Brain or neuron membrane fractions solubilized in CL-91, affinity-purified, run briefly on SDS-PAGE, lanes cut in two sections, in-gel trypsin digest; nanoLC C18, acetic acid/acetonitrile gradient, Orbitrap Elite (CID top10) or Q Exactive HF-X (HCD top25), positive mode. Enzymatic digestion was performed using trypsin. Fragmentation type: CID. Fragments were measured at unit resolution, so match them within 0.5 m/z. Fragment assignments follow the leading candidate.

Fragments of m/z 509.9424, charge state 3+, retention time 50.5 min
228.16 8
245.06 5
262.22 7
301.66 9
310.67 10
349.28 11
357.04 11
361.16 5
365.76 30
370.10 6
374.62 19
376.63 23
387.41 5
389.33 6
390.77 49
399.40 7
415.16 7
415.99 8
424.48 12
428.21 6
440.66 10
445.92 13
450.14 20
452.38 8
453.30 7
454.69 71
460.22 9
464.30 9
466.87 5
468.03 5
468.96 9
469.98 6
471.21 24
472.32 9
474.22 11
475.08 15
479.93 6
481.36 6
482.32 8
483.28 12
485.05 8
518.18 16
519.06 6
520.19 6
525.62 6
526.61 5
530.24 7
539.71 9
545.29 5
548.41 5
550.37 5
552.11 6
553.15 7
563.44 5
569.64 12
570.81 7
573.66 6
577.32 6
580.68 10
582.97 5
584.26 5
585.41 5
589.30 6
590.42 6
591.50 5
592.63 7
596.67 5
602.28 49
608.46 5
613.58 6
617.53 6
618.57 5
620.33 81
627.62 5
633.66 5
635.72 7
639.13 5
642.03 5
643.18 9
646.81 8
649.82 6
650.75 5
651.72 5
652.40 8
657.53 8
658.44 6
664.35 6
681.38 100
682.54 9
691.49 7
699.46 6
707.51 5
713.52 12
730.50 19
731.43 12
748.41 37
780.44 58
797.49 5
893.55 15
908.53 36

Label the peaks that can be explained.
y2 +DK = 262.22, y3 +S = 349.28, y4 +T = 450.14, y6 +LG = 620.33, y6^2+ = 310.67, y7 +Q = 748.41, y7^2+ = 374.62, y8^2+ +V = 424.48, b3 +KFL = 389.33, b4 +E = 518.18, b5 +Y = 681.38, b6 +V = 780.44, b6^2+ = 390.77, b7 +Q = 908.53, b7^2+ = 454.69, b9^2+ +LG = 539.71, b5-NH3 = 664.35, b7-H2O^2+ = 445.92, b4 13C = 519.06, b5 13C = 682.54

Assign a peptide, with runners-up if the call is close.
KFLEYVQLGTSDK - very high

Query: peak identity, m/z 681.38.
The ion b5 gives the peak at m/z 681.38; it corresponds to the first 5 residues (KFLEY), charge 1+.

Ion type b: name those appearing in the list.
b3, b4, b5, b6, b7 and b9.